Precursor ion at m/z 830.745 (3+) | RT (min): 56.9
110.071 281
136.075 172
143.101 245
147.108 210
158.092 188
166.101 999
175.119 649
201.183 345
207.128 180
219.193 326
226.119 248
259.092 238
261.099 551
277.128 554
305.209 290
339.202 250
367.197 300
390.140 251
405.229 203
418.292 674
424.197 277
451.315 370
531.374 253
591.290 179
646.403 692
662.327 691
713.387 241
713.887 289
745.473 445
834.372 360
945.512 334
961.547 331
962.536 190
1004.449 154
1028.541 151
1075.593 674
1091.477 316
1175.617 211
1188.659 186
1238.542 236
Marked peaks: 175.119 [y1+ +R]; 405.229 [y3+ +MV]; 591.290 [y5+ +GE]; 662.327 [y6+ +A]; 834.372 [y8+ +GD]; 418.292 [b1+ +[iTRAQ8plex]-I]; 531.374 [b2+ +L]; 158.092 [y1-NH3+]; 1004.449 [y10-CH4SO+]; 1091.477 [y11-CH4SO+]; 1238.542 [y12-CH4SO+]
Proposed peptide: [iTRAQ8plex]-ILTVTENIFSSM[Oxidation]GDAGEMVR
Probability correct: 0.65

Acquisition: Proteolysis was carried out with trypsin. The spectra were recorded on Q Exactive.